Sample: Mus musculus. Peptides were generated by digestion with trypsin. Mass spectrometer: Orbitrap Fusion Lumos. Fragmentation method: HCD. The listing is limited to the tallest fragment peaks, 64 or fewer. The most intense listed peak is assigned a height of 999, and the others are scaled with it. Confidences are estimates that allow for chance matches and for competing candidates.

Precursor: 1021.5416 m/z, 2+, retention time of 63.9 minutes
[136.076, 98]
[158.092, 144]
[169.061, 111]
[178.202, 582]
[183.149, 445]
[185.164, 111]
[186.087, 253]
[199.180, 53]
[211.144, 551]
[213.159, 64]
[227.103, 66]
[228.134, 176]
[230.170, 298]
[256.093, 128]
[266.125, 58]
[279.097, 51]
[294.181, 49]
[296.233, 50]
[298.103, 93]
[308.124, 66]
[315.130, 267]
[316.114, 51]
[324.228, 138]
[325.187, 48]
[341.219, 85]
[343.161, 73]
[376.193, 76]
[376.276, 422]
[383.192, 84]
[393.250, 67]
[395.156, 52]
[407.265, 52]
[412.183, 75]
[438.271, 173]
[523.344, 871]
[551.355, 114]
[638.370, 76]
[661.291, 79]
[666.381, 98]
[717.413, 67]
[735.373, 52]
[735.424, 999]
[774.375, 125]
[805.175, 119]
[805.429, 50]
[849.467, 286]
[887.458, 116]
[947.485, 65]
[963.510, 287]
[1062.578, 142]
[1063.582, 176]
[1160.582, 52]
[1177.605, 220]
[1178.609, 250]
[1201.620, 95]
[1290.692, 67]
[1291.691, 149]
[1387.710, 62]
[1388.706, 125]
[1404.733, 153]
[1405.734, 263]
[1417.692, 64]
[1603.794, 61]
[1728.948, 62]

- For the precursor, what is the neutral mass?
  The calculation (m/z − 1.00728) × 2 returns 2041.069 Da.

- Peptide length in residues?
  Number of residues: 16.

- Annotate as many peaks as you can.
  y4 735.424
y2 523.344
int(PL) 211.144
int(PL-CO) 183.149
y1 376.276
tag ion 230.170
y6 963.510
y5 849.467
b3 315.130
b2 186.087
y8 isotope 1178.609
y8 1177.605
int(IN) 228.134
y7 isotope 1063.582
int(PLIN) 438.271
a2 158.092
y7 1062.578
int(PLI) 324.228
int(PLINL) 551.355
b2-NH3 169.061
int(PLINLD) 666.381
b3-NH3 298.103
int(LIN) 341.219
y3 638.370
b4 412.183
int(NLD) 343.161
y9 1290.692
y4-H2O 717.413
int(EP) 227.103
y8-NH3 1160.582
b4-NH3 395.156
b7-NH3 735.373

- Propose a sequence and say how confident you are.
  NAEPLINLDVNNPDFK(+229.16) (confidence 99%)

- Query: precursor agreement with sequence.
  Theoretical m/z 1021.5414; mass error +0.2 ppm.

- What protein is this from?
  RNA transcription, translation and transport factor protein (RTRAF, Q9CQE8), residues 116 to 131.

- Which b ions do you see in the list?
  b2, b3 and b4.